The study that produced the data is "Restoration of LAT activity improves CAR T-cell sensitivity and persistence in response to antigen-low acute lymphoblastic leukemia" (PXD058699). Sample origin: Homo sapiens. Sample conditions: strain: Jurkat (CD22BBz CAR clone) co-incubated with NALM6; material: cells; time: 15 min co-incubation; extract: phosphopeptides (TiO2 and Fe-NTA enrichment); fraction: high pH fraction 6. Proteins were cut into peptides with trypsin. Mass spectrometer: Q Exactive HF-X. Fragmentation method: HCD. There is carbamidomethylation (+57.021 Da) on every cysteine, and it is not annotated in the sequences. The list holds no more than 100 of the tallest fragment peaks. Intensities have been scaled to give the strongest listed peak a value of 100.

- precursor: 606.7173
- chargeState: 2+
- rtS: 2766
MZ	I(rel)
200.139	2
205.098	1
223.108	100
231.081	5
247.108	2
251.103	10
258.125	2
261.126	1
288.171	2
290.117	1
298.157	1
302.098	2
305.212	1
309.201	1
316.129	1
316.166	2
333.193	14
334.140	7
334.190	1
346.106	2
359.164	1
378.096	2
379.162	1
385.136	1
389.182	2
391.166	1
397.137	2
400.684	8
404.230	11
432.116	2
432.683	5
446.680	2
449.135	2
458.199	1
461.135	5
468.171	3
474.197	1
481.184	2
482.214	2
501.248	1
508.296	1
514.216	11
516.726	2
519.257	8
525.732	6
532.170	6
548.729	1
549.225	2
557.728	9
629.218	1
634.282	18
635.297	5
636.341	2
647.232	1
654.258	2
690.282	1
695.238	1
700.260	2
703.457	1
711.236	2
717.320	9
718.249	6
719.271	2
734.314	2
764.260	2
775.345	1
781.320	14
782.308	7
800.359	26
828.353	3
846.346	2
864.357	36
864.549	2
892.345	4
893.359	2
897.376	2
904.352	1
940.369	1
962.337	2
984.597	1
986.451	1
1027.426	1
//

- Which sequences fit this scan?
  #1 SYT[Phospho]M[Oxidation]DDAWK: very strong

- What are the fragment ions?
  223.108 → a2
251.103 → b2
258.125 → internal AW
302.098 → internal DDA
316.166 → y2-17
333.193 → y2
334.140 → b3-98
359.164 → y6-64^2
378.096 → internal M[Oxidation]DD
391.166 → y6^2
404.230 → y3
432.116 → b3
432.683 → y7-98^2
449.135 → internal M[Oxidation]DDA
501.248 → y4-18
514.216 → y8-98^2
519.257 → y4
557.728 → precursor-98^2
634.282 → y5
711.236 → b6-98
717.320 → y6-64
781.320 → y6
864.357 → y7-98
962.337 → y7
1027.426 → y8-98

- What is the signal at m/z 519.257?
  What appears at m/z 519.257 is y4, namely the last 4 residues (DAWK), charge 1+.

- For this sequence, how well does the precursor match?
  Error -0.5 ppm vs. calculated m/z 606.7176.

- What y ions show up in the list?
  y2, y3, y4, y5, y6 and y7.